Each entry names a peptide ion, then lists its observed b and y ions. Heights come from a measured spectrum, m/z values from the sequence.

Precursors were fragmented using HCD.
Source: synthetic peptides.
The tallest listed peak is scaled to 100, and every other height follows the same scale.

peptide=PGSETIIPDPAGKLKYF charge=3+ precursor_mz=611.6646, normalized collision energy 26
• 155.081 4 [b(2)]
• 166.086 9 [y(1)]
• 242.114 3 [b(3)]
• 329.150 8 [y(2)]
• 371.156 11 [b(4)]
• 378.226 2 [y(6)^2]
• 457.245 2 [y(3)]
• 462.271 100 [y(8)^2]
• 472.204 7 [b(5)]
• 519.785 2 [y(9)^2]
• 568.311 66 [y(10)^2]
• 570.329 3 [y(4)]
• 585.288 37 [b(6)]
• 624.853 13 [y(11)^2]
• 681.395 4 [y(12)^2]
• 698.372 35 [b(7)]
• 731.919 5 [y(13)^2]
• 752.922 6 [b(15)^2]
• 755.445 6 [y(6)]
• 796.440 2 [y(14)^2]
• 826.482 4 [y(7)]
• 834.454 2 [b(16)^2]
• 839.956 3 [y(15)^2]
• 868.467 5 [y(16)^2]
• 910.452 19 [b(9)]
• 923.535 16 [y(8)]
• 1038.562 3 [y(9)]
• 1135.615 16 [y(10)]

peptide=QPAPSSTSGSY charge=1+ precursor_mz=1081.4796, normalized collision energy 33
• 182.081 4 [y(1)]
• 226.119 11 [b(2)]
• 269.113 3 [y(2)]
• 297.156 16 [b(3)]
• 413.167 5 [y(4)]
• 514.214 10 [y(5)]
• 601.246 9 [y(6)]
• 688.278 3 [y(7)]
• 785.331 100 [y(8)]
• 856.368 29 [y(9)]
• 900.406 15 [b(10)]
• 953.421 12 [y(10)]

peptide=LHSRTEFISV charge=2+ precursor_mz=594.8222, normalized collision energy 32
• 118.086 15 [y(1)]
• 205.118 55 [y(2)]
• 251.150 28 [b(2)]
• 362.690 23 [b(6)^2]
• 436.225 75 [b(7)^2]
• 492.767 15 [b(8)^2]
• 536.283 12 [b(9)^2]
• 538.280 8 [y(9)^2]
• 594.313 13 [y(5)]
• 595.331 19 [b(5)]
• 724.374 39 [b(6)]
• 851.462 4 [y(7)]
• 871.442 100 [b(7)]
• 938.494 44 [y(8)]
• 984.526 37 [b(8)]
• 1071.558 5 [b(9)]
• 1075.553 4 [y(9)]

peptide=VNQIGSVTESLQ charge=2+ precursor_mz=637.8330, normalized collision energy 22
• 147.076 100 [y(1)]
• 260.160 27 [y(2)]
• 342.177 13 [b(3)]
• 347.193 10 [y(3)]
• 455.261 14 [b(4)]
• 577.283 30 [y(5)]
• 599.315 7 [b(6)]
• 676.351 8 [y(6)]
• 698.383 10 [b(7)]
• 820.405 15 [y(8)]
• 928.473 11 [b(9)]
• 1015.505 25 [b(10)]
• 1128.589 33 [b(11)]

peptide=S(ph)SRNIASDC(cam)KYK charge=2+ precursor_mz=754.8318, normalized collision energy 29
• 147.113 5 [y(1)]
• 310.176 36 [y(2)]
• 411.139 7 [b(3)]
• 438.271 6 [y(3)]
• 598.302 53 [y(4)]
• 627.817 11 [y(10)^2]
• 638.266 10 [b(5)]
• 671.333 100 [y(11)^2]
• 681.779 22 [b(11)^2]
• 709.303 11 [b(6)]
• 713.329 6 [y(5)]
• 800.361 7 [y(6)]
• 871.398 12 [y(7)]
• 911.362 23 [b(8)]
• 1071.392 8 [b(9)]
• 1098.525 10 [y(9)]
• 1199.487 8 [b(10)]

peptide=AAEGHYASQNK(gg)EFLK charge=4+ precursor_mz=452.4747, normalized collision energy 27
• 143.081 62 [b(2)]
• 147.113 92 [y(1)]
• 204.136 2 [y(3)^2]
• 233.606 2 [b(5)^2]
• 260.197 38 [y(2)]
• 272.124 2 [b(3)]
• 315.138 2 [b(6)^2]
• 389.727 13 [y(5)^2]
• 394.172 2 [b(8)^2]
• 407.265 52 [y(3)]
• 446.748 9 [y(6)^2]
• 458.201 2 [b(9)^2]
• 493.584 10 [y(11)^3]
• 510.777 2 [y(7)^2]
• 512.592 14 [y(12)^3]
• 515.223 3 [b(10)^2]
• 536.308 100 [y(4)]
• 554.293 14 [y(8)^2]
• 555.606 28 [y(13)^3]
• 579.285 46 [y(14)^3]
• 589.812 6 [y(9)^2]
• 629.268 24 [b(6)]
• 671.344 7 [y(10)^2]
• 700.305 8 [b(7)]
• 739.873 9 [y(11)^2]
• 768.384 18 [y(12)^2]
• 774.347 6 [b(13)^2]
• 778.446 33 [y(5)]
• 787.337 7 [b(8)]
• 832.905 3 [y(13)^2]
• 892.489 37 [y(6)]
• 915.396 4 [b(9)]
• 1029.438 2 [b(10)]
• 1107.579 4 [y(8)]
• 1178.616 2 [y(9)]

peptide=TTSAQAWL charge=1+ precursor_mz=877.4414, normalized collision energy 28
• 203.103 13 [b(2)]
• 290.135 7 [b(3)]
• 318.181 25 [y(2)]
• 361.172 23 [b(4)]
• 389.218 6 [y(3)]
• 489.230 48 [b(5)]
• 517.277 19 [y(4)]
• 560.267 100 [b(6)]
• 588.314 3 [y(5)]
• 746.347 45 [b(7)]

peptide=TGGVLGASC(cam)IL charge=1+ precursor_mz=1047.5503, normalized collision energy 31
• 216.098 47 [b(3)]
• 315.166 100 [b(4)]
• 405.217 22 [y(3)]
• 428.250 53 [b(5)]
• 556.309 84 [b(7)]
• 643.341 25 [b(8)]
• 733.391 39 [y(7)]
• 803.372 45 [b(9)]
• 916.456 20 [b(10)]

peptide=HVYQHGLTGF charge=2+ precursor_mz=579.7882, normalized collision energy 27
• 166.086 27 [y(1)]
• 223.108 17 [y(2)]
• 237.135 64 [b(2)]
• 324.155 33 [y(3)]
• 333.161 14 [b(5)^2]
• 361.672 100 [b(6)^2]
• 400.198 6 [b(3)]
• 418.214 72 [b(7)^2]
• 437.239 7 [y(4)]
• 468.738 64 [b(8)^2]
• 494.261 6 [y(5)]
• 497.249 44 [b(9)^2]
• 528.257 13 [b(4)]
• 631.320 21 [y(6)]
• 665.315 18 [b(5)]
• 722.337 16 [b(6)]
• 759.378 5 [y(7)]
• 835.421 32 [b(7)]
• 922.442 65 [y(8)]
• 993.490 6 [b(9)]
• 1021.510 32 [y(9)]